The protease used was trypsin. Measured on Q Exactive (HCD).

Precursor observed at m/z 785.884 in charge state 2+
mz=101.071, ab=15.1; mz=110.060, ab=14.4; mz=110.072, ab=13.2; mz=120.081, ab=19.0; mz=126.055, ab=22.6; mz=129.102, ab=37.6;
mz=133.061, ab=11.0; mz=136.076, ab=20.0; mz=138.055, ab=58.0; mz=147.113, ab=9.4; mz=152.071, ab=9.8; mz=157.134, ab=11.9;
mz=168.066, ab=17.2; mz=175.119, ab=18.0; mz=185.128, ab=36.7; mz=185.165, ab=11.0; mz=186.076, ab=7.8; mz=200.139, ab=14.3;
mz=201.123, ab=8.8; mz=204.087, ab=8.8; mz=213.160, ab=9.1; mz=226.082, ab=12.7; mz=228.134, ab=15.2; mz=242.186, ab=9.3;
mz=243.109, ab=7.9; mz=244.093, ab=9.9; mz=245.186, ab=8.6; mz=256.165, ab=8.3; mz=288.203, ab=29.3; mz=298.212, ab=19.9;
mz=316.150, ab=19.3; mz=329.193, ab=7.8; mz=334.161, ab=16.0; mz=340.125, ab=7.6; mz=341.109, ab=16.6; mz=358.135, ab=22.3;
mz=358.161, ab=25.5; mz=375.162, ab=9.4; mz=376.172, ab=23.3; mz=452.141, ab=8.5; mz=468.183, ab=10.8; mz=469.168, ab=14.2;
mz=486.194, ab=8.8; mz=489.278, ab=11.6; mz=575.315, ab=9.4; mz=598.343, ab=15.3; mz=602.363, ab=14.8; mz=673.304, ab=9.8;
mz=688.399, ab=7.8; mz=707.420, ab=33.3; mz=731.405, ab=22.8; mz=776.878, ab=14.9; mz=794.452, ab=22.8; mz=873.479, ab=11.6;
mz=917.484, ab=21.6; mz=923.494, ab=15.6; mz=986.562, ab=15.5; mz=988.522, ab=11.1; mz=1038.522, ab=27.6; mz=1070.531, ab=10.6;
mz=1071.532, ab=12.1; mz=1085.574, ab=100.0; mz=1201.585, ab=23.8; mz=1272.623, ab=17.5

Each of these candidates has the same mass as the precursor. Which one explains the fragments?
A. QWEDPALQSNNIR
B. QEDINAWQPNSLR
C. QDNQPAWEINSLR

The answer is QDNQPAWEINSLR, option C. Series b and y, matched ions: 2 for A, 3 for B and 11 for C.

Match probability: 0.99
Annotated peaks: 1085.574 (y9), 288.203 (y2), 731.405 (y6), 358.135 (b3), 917.484 (y7), 175.119 (y1), 341.109 (b3-NH3), 101.071 (a1), 776.878 (parent-H2O++), 602.363 (y5), 469.168 (b4-NH3), 226.082 (b2-H2O), 489.278 (y4), 988.522 (y8), 468.183 (b4-H2O), 244.093 (b2), 486.194 (b4), 340.125 (b3-H2O)